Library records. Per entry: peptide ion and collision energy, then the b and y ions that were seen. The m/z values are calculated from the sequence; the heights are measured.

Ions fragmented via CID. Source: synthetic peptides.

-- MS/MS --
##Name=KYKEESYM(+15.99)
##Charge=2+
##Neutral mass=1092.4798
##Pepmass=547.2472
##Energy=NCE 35
        m/z  Intensität   Zuordnung
    166.053          39       y(1)+
    275.155           5      b(4)++
    292.166          24       b(2)+
    329.117          35       y(2)+
    339.676           1      b(5)++
    416.149          20       y(3)+
    420.261          17       b(3)+
    464.724          11      b(7)++
    483.200           2      y(7)++
    674.234          10       y(5)+
    678.346          28       b(5)+
    765.378          19       b(6)+
    802.329          49       y(6)+
    928.441          96       b(7)+
    965.392         100       y(7)+

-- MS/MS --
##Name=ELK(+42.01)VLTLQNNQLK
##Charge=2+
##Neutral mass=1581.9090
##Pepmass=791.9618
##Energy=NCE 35
        m/z  Intensität   Zuordnung
    260.197           4       y(2)+
    388.255           4       y(3)+
    413.239          21       b(3)+
    484.295           1      b(8)++
    502.298          14       y(4)+
    512.308          17       b(4)+
    585.846           2     y(10)++
    616.341          44       y(5)+
    625.392          21       b(5)+
    662.367           5     b(11)++
    670.898          24     y(11)++
    718.909           1     b(12)++
    726.440          19       b(6)+
    727.440          15     y(12)++
    744.400          76       y(6)+
    839.524          18       b(7)+
    857.484          53       y(7)+
    958.532         100       y(8)+
    967.582          12       b(8)+
   1071.616          94       y(9)+
   1081.625           7       b(9)+
   1170.684          46      y(10)+
   1195.668           5      b(10)+
   1323.727           7      b(11)+
   1436.811          11      b(12)+

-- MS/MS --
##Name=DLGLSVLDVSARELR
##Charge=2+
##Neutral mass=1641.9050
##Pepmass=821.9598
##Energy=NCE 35
        m/z  Intensität   Zuordnung
    286.140           3       b(3)+
    288.203          12       y(2)+
    399.224           2       b(4)+
    415.746          16      y(7)++
    417.246           2       y(3)+
    473.259           1      y(8)++
    486.256           1       b(5)+
    585.324           3       b(6)+
    622.852           2     y(11)++
    679.394           1     y(12)++
    698.408           3       b(7)+
    707.904           6     y(13)++
    731.416           2       y(6)+
    764.446         100     y(14)++
    813.435          19       b(8)+
    830.484          22       y(7)+
    945.511           2       y(8)+
   1058.595           2       y(9)+
   1226.674           2      b(12)+
   1244.696           1      y(11)+
   1355.717          15      b(13)+
   1468.801           4      b(14)+

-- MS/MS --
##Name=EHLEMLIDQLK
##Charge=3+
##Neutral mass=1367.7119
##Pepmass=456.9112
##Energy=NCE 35
        m/z  Intensität   Zuordnung
    147.113           2       y(1)+
    252.145           2      y(4)++
    255.121           1      b(4)++
    260.197           4       y(2)+
    308.687          63      y(5)++
    320.642           4      b(5)++
    365.229          17      y(6)++
    377.184          58      b(6)++
    388.255           4       y(3)+
    430.749           6      y(7)++
    433.726          84      b(7)++
    491.239           4      b(8)++
    503.282          87       y(4)+
    509.235           8       b(4)+
    555.268           6      b(9)++
    611.810           9     b(10)++
    616.366         100       y(5)+
    620.342           5     y(10)++
    640.276          39       b(5)+
    729.451           8       y(6)+
    753.360          45       b(6)+

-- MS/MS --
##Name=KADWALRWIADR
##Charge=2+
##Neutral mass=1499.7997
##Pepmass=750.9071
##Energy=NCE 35
        m/z  Intensität   Zuordnung
    315.166           1       b(3)+
    361.183           1       y(3)+
    474.267           2       y(4)+
    572.283           1       b(5)+
    593.828         100      y(9)++
    651.341           7     y(10)++
    660.346           8       y(5)+
    663.851           4     b(11)++
    685.367           2       b(6)+
    686.860           4     y(11)++
    841.468           3       b(7)+
   1027.547           1       b(8)+
   1140.631           2       b(9)+
   1211.668           2      b(10)+
   1326.695          37      b(11)+

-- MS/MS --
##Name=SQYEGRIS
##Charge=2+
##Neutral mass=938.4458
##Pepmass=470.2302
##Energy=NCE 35
        m/z  Intensität   Zuordnung
    216.098          45       b(2)+
    216.632           4      y(4)++
    362.685           1      y(6)++
    375.235           3       y(3)+
    379.161          11       b(3)+
    417.709           2      b(7)++
    426.714           3      y(7)++
    432.257          19       y(4)+
    508.204           7       b(4)+
    561.299          24       y(5)+
    724.362         100       y(6)+

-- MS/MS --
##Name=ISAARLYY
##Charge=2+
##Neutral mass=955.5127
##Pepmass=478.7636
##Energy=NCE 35
        m/z  Intensität   Zuordnung
    182.081          31       y(1)+
    201.123          30       b(2)+
    272.160           2       b(3)+
    343.198           3       b(4)+
    345.145          16       y(2)+
    378.706           5      y(6)++
    388.227          23      b(7)++
    422.222           3      y(7)++
    458.229           2       y(3)+
    499.299           9       b(5)+
    612.383          19       b(6)+
    614.330           9       y(4)+
    685.367          20       y(5)+
    756.404         100       y(6)+
    775.446          79       b(7)+
    843.436          40       y(7)+

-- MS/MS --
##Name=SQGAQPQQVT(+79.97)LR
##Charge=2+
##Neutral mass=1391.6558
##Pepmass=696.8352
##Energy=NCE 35
        m/z  Intensität   Zuordnung
    216.098           5       b(2)+
    273.119           7       b(3)+
    288.203           8       y(2)+
    344.156          14       b(4)+
    412.705           2      y(6)++
    461.231           5      y(7)++
    469.217          18       y(3)+
    472.215          27       b(5)+
    525.261           7      y(8)++
    560.779           2      y(9)++
    568.285           9       y(4)+
    569.268           4       b(6)+
    589.290          11     y(10)++
    653.319           5     y(11)++
    824.403           7       y(6)+
    825.385           7       b(8)+
    921.455         100       y(7)+
    924.453          16       b(9)+
   1049.514           4       y(8)+
   1120.551           7       y(9)+
   1177.573           8      y(10)+
   1218.551           5      b(11)+

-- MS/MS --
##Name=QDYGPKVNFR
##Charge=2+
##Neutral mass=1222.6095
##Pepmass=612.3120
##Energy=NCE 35
        m/z  Intensität   Zuordnung
    380.727           3      y(6)++
    409.238           3      y(7)++
    436.230           8       y(3)+
    490.769         100      y(8)++
    535.299           8       y(4)+
    548.283           8      y(9)++
    760.446           8       y(6)+
    817.468          11       y(7)+
    980.531           8       y(8)+

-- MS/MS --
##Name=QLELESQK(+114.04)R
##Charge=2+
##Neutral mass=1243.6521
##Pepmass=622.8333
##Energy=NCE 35
        m/z  Intensität   Zuordnung
    175.119           2       y(1)+
    242.150          13       b(2)+
    371.193          14       b(3)+
    381.199           2      y(5)++
    417.257          25       y(2)+
    437.741          29      y(6)++
    484.277           9       b(4)+
    502.262          14      y(7)++
    535.777           7      b(8)++
    545.315          28       y(3)+
    558.804          23      y(8)++
    613.319          25       b(5)+
    632.347         100       y(4)+
    700.351           5       b(6)+
    761.390          62       y(5)+
    828.410          10       b(7)+
    874.474          34       y(6)+
   1003.517          29       y(7)+
   1070.548           9       b(8)+
   1116.601           2       y(8)+

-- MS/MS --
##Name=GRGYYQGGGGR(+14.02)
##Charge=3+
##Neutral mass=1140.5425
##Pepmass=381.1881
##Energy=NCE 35
        m/z  Intensität   Zuordnung
    136.079           7      b(3)++
    180.603           3      y(4)++
    209.114           8      y(5)++
    246.156           3       y(2)+
    273.143           6      y(6)++
    299.143           9      b(5)++
    303.178          12       y(3)+
    354.675          32      y(7)++
    360.199          22       y(4)+
    363.172         100      b(6)++
    391.683          10      b(7)++
    417.220          76       y(5)+
    420.193           7      b(8)++
    434.215           4       b(4)+
    448.704           1      b(9)++
    464.717           1      y(9)++
    545.279           5       y(6)+
    597.278           8       b(5)+
    725.337           5       b(6)+

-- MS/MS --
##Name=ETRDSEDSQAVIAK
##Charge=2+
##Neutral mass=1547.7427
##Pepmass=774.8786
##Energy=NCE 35
        m/z  Intensität   Zuordnung
    218.150           2       y(2)+
    331.234          21       y(3)+
    387.199           2       b(3)+
    416.232           1      y(8)++
    430.302           8       y(4)+
    460.683           2      b(8)++
    480.753           4      y(9)++
    501.340          14       y(5)+
    502.226          20       b(4)+
    524.713           4      b(9)++
    560.231          37     b(10)++
    589.258           4       b(5)+
    609.765          21     b(11)++
    629.398           3       y(6)+
    659.833           2     y(12)++
    666.307           8     b(12)++
    701.826           4     b(13)++
    710.357         100     y(13)++
    716.430          67       y(7)+
    718.300          17       b(6)+
    831.457          11       y(8)+
    833.327          77       b(7)+
    920.359           6       b(8)+
   1047.532          14      y(10)+
   1048.418          24       b(9)+
   1119.455          39      b(10)+
   1162.559           6      y(11)+
   1218.523          69      b(11)+
   1331.607          44      b(12)+
   1402.645          27      b(13)+

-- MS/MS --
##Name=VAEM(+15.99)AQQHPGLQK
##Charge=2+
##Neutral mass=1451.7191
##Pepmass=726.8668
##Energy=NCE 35
        m/z  Intensität   Zuordnung
    275.171           3       y(2)+
    300.155           2       b(3)+
    388.255           3       y(3)+
    445.277           6       y(4)+
    447.191           3       b(4)+
    503.775           2      y(9)++
    518.228           3       b(5)+
    533.243           1     b(10)++
    542.330         100       y(5)+
    577.293          22     y(10)++
    589.785           1     b(11)++
    641.814          19     y(11)++
    646.286           7       b(6)+
    653.814          18     b(12)++
    677.333          20     y(12)++
    679.389          29       y(6)+
    774.345           8       b(7)+
    807.447          12       y(7)+
    911.404          67       b(8)+
    935.506          10       y(8)+
   1006.543          14       y(9)+
   1008.457           3       b(9)+
   1065.478           2      b(10)+
   1153.578           2      y(10)+
   1178.562           9      b(11)+
   1306.621           8      b(12)+